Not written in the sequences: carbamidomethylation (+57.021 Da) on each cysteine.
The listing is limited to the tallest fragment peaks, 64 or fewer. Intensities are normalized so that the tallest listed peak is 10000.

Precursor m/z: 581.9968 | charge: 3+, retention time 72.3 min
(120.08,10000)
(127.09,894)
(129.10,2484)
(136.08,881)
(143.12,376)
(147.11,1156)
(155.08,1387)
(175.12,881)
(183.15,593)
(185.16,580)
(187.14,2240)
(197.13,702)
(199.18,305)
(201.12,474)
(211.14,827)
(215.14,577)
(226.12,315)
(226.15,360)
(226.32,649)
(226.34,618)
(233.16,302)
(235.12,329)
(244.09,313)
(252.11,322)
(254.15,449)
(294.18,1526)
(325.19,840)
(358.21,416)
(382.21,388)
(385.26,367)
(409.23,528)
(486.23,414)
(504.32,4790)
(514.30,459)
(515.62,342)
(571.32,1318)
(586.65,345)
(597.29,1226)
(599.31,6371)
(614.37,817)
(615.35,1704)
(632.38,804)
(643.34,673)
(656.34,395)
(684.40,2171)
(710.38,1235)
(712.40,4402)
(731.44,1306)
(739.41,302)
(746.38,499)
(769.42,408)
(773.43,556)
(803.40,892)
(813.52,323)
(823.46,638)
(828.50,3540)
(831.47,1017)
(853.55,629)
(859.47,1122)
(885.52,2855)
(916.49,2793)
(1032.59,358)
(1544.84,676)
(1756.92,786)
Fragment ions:
  147.11 y(1)+ +K
  294.18 y(2)+ +F
  504.32 y(4)+ +PL
  632.38 y(5)+ +Q
  731.44 y(6)+ +V
  828.50 y(7)+ +P
  885.52 y(8)+ +G
  1032.59 y(9)+ +F
  599.31 b(5)+
  712.40 b(6)+ +I
  859.47 b(7)+ +F
  916.49 b(8)+ +G
  129.10 y(1)-H2O+
  615.35 y(5)-NH3+
  571.32 a(5)+
  684.40 a(6)+
  831.47 a(7)+
  127.09 int(GP-CO)
  155.08 int(GP)
  183.15 int(PL-CO)
  197.13 int(PV)
  211.14 int(PL)
  226.12 int(QP)
  254.15 int(GPV)
  325.19 int(PVQ)
  358.21 int(PLF)
  382.21 int(GPVQ)
  486.23 int(AREE)
  120.08 imm(F)
Top candidate: IAREEIFGPVQPLFK - confident, 99%
Modifications: none
Formula: C83H130N20O21
Theoretical neutral mass: 1742.9719 Da
Precursor error: -1.9 ppm
Matched intensity: 73%
Backbone bonds with an ion: 9 of 14
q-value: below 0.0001
Protein match: Aldehyde dehydrogenase X, mitochondrial (Aldh1b1, Q66HF8)
Protein's organism: Rattus norvegicus
Apparently also in the isolation window: IVNHPTMLQDPDVREFLEKEELPR, 5+, precursor 581.90. Ions: y(1)+ 175.12, y(3)+ 385.26, y(4)+ 514.30, y(5)+ 643.34, y(12)+ 1544.84, y(14)+ 1756.92

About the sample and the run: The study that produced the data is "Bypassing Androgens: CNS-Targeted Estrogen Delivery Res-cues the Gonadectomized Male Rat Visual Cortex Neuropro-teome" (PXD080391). Sample source (organism): Rattus norvegicus. The sample: strain: Brown Norway; material: visual cortex. The peptides come from proteins digested with trypsin. The spectra were recorded on Orbitrap Exploris 480.